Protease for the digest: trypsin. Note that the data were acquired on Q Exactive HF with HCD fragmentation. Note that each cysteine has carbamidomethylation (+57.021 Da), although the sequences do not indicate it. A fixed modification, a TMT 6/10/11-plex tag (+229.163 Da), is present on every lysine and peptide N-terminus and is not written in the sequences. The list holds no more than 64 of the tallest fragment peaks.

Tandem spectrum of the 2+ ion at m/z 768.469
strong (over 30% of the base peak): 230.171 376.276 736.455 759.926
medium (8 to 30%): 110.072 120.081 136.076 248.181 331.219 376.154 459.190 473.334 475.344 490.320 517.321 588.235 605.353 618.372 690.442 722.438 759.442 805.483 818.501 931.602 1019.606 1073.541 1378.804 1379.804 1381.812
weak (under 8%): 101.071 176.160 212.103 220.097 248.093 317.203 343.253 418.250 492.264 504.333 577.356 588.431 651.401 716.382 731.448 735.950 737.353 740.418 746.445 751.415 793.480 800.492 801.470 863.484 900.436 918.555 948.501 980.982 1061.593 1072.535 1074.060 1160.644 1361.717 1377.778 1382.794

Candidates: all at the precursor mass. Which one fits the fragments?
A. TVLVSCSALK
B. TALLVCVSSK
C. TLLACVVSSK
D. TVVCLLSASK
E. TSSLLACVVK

Answer: E

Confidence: 98%
Fragment ions:
  230.17 cleaved tag
  331.22 b1
  376.28 y1
  418.25 b2
  475.34 y2
  618.37 b4
  731.45 b5
  805.48 y5
  918.56 y6
  1061.59 b8
  1160.64 b9